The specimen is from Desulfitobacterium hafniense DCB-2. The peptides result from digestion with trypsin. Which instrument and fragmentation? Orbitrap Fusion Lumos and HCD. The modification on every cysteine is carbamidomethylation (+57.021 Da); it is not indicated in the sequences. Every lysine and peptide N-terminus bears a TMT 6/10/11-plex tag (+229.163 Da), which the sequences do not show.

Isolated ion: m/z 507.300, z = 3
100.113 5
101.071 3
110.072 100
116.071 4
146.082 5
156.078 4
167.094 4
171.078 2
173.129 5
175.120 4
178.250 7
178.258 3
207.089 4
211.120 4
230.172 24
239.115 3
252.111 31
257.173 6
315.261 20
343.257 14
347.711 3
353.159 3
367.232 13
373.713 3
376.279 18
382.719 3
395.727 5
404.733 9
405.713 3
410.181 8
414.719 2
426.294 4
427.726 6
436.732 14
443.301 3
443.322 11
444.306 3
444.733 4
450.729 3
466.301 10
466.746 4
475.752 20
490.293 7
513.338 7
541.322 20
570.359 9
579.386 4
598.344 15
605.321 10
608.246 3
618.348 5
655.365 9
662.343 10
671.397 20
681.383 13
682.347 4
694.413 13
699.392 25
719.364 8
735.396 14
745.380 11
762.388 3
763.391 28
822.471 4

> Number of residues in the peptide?
It contains 9 residues.

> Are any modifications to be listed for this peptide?
No.

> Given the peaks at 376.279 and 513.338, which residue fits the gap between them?
That is a gap of 137.059, so it matches histidine (H) (residue mass 137.059).

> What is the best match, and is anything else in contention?
1. HVLDQQGHK 0.99

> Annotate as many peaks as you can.
101.07 is immonium Q, 110.07 is immonium H, 230.17 is cleaved tag, 257.17 is y(2) 2+, 347.71 is b(4) 2+, 367.23 is b(1), 376.28 is y(1), 466.30 is b(2), 513.34 is y(2), 570.36 is y(3), 579.39 is b(3), 694.41 is b(4), 822.47 is b(5)